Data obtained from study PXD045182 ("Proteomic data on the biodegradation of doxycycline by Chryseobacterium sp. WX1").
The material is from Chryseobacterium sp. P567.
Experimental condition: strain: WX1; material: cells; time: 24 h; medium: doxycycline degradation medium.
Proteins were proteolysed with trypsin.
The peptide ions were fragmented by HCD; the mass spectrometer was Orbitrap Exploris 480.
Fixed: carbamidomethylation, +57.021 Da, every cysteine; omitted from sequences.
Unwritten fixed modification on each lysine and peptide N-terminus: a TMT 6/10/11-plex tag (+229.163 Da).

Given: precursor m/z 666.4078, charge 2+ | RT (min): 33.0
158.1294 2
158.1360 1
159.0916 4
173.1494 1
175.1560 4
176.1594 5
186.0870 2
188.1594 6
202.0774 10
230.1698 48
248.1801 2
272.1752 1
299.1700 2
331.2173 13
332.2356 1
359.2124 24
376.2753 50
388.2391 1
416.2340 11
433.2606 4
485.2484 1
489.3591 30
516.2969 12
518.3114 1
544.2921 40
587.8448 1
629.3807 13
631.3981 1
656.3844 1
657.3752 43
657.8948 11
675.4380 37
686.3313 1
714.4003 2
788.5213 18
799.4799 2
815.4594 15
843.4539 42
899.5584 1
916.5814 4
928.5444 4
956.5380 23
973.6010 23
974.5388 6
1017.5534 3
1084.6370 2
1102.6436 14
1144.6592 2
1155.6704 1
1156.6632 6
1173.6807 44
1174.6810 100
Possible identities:
1) EGQLWIK (confidence 99%)
Elemental formula: C57[13C]8H104N12[15N]2O15
Intensity explained: 68%
Bond coverage: 6 of 6
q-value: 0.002
Residues the ladder does not order: none
Assigned peaks:
159.0916  imm W
186.0870  internal GQ
230.1698  intact tag
299.1700  internal GQL
331.2173  a1
359.2124  b1
376.2753  y1
388.2391  a2
416.2340  b2
485.2484  internal GQLW
489.3591  y2
516.2969  a3
544.2921  b3
629.3807  a4
657.3752  b4
657.8948  p-NH3(2+)
675.4380  y3
788.5213  y4
815.4594  a5
843.4539  b5
899.5584  y5-NH3
916.5814  y5
928.5444  a6
956.5380  b6
973.6010  y6